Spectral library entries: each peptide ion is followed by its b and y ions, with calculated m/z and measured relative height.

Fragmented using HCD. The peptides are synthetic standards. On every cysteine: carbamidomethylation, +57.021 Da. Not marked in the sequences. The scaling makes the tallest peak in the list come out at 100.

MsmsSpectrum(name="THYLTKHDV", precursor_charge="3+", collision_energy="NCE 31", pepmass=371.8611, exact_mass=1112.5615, mz=[118.086,233.113,239.114,300.161,356.703,370.172,372.706,402.177,438.235,498.267,498.749,506.764,515.261,599.315,712.399,744.404,875.462], intensity=[17,9,100,2,2,64,2,64,4,14,5,5,9,15,8,2,4], ann=["y1","y2","b2","y5 2+","y6 2+","y3","b6 2+","b3","y7 2+","y4","b8 2+","y8 2+","b4","y5","y6","b6","y7"])

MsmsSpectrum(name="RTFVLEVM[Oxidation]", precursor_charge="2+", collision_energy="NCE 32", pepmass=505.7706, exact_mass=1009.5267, mz=[166.053,265.122,405.224,504.293,507.248,617.377,746.420,845.488], intensity=[86,31,4,19,1,26,100,23], ann=["y1","y2","b3","b4","y4","b5","b6","b7"])

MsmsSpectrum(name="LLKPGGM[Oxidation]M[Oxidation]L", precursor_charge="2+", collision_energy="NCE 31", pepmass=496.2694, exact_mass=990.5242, mz=[132.102,227.175,279.137,357.204,430.722,439.727,540.216,637.268,713.401,765.363,860.437,878.447], intensity=[6,41,20,25,10,8,8,100,23,96,12,31], ann=["y1","b2","y2","b7 2+","b8 2+","y8 2+","y5","y6","b7","y7","b8","y8"])